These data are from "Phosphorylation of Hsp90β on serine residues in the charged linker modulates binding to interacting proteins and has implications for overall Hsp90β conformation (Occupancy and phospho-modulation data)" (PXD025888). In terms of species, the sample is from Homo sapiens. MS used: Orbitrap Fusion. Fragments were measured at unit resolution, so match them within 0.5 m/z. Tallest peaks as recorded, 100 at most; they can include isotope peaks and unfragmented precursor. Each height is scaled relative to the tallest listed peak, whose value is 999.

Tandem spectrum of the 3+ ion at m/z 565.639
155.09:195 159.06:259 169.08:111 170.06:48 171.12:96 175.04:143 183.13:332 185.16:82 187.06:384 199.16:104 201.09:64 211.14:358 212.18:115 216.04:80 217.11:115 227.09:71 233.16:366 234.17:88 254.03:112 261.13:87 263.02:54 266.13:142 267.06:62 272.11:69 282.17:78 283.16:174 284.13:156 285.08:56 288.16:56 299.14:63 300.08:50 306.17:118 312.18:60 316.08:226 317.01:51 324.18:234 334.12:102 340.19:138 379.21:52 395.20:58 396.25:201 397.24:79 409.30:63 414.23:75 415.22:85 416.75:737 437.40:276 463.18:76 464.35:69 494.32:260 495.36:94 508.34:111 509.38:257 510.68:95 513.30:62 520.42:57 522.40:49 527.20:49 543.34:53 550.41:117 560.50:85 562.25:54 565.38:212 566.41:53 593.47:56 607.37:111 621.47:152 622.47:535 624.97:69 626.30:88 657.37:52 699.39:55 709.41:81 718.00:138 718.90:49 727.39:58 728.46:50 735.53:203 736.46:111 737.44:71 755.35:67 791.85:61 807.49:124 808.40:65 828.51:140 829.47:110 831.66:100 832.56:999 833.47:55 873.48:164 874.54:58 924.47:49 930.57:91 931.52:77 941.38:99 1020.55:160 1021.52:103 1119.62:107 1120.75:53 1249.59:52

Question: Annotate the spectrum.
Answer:
y1: 155.09
y2: 284.13
y3++: 199.16
y4: 494.32
y5: 607.37
y7: 873.48
y7++: 437.40
y8: 1020.55
y8++: 510.68
y9: 1119.62
y9++: 560.50
y10++: 624.97
y11++: 718.00
b2: 261.13
y2-H2O: 266.13
y3-H2O: 379.21
b5-H2O: 657.37
a2: 233.16
imm W: 159.06
y4 isotope: 495.36
y7 isotope: 874.54
y8 isotope: 1021.52
y9 isotope: 1120.75

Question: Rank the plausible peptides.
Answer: IFWEVFHELPLEK[Label:13C(6)15N(2)]
Match confidence: almost certain, 99%
Alternative assignments: none